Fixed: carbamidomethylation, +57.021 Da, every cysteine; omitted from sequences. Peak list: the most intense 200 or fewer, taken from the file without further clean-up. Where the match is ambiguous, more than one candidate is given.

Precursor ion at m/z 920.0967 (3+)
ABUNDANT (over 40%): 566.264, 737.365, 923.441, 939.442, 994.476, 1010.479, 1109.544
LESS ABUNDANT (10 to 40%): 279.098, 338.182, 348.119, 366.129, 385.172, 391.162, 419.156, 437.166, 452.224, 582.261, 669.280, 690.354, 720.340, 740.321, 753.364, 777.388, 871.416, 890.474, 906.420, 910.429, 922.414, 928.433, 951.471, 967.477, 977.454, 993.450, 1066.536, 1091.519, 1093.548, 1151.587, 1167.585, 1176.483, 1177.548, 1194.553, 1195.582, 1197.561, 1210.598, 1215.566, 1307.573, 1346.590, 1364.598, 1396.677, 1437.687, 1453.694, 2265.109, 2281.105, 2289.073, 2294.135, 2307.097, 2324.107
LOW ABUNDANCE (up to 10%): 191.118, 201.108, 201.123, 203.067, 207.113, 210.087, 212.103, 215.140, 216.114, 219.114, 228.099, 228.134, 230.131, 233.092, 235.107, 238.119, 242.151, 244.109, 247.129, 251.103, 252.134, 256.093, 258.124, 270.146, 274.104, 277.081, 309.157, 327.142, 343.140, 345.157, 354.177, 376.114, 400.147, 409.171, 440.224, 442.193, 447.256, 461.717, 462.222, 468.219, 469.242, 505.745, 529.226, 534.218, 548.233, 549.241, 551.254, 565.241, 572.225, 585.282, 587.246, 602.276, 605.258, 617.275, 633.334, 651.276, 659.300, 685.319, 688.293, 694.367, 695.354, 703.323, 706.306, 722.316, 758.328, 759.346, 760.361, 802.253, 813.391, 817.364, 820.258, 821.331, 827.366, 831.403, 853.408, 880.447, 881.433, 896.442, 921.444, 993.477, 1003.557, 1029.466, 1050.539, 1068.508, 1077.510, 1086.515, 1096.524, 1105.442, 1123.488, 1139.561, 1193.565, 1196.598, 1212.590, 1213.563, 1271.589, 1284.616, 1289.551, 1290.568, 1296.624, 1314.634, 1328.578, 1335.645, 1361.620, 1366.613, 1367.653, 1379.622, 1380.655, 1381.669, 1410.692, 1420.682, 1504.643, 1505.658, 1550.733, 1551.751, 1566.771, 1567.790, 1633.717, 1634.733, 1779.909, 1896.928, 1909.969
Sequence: none found

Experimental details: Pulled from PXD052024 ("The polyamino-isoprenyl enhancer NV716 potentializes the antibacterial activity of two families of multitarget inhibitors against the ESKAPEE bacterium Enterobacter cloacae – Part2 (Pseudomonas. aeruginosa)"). Organism: Pseudomonas aeruginosa BWHPSA046. Experimental condition: strain: PAO1; material: total cell lysate; extract: streptavidin enrichment of desthiobiotin-clicked proteins. The protein sample was treated with trypsin for digestion. Acquired on Q Exactive Plus. Note that fragments of known charge are reported as if singly charged.